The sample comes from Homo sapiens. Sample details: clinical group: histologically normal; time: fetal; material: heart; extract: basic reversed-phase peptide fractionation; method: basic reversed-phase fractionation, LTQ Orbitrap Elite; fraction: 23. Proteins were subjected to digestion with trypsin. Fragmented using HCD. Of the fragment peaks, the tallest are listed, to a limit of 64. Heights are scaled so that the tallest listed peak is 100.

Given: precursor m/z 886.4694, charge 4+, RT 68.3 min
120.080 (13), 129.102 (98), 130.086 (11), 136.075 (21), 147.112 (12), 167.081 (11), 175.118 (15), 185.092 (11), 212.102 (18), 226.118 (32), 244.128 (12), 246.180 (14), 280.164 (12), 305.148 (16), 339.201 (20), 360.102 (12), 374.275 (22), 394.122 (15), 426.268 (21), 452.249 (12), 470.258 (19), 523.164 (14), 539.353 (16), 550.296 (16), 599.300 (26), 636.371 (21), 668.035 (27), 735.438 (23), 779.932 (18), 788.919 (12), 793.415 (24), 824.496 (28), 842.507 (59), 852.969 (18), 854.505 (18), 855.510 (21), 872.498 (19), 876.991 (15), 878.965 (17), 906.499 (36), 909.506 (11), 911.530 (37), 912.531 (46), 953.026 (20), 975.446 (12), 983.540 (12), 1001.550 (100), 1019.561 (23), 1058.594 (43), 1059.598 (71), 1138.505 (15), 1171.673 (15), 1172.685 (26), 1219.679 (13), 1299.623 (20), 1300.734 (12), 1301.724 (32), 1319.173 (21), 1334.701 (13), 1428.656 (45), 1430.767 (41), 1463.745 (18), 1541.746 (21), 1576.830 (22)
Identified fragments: 147.112 y1, 246.180 y2, 374.275 y3, 636.371 y5, 735.438 y6, 872.498 y7, 1019.561 y8, 1219.679 y10, 1334.701 y11, 1463.745 y12, 1576.830 y13, 788.919 y13++, 852.969 y14++, 909.506 y15++, 953.026 y16++, 1001.550 y17++, 668.035 y17+++, 1319.173 y22++, 244.128 b2, 793.415 b7, 906.499 b8, 1299.623 b11, 1428.656 b12, 1541.746 b13, 129.102 y1-H2O, 130.086 y1-NH3, 226.118 b2-H2O, 167.081 internal PS-H2O, 185.092 internal PS, 212.102 internal PN, 339.201 internal PQL, 360.102 internal DDE, 394.122 internal YDD, 426.268 internal PSLK, 523.164 internal YDDE, 539.353 internal PSLKI, 550.296 internal PNPQL, 120.080 immonium F, 136.075 immonium Y
Putative peptide: DKPNPQLIYDDEIPSLKIEDTVFHVFDKVK - almost certain
Mods: none | Elemental formula: C163H252N38O50 | Mass error: +4.0 ppm | Intensity explained: 58% | Protein: Exosome complex exonuclease RRP44 (DIS3, Q9Y2L1) | Location: 879-908 | Organism: Homo sapiens | Observed mass: 3541.848 Da | Residues whose order the peaks leave open: D1-K2, P3-L7, Y9-D11, T21-V22, F26-D27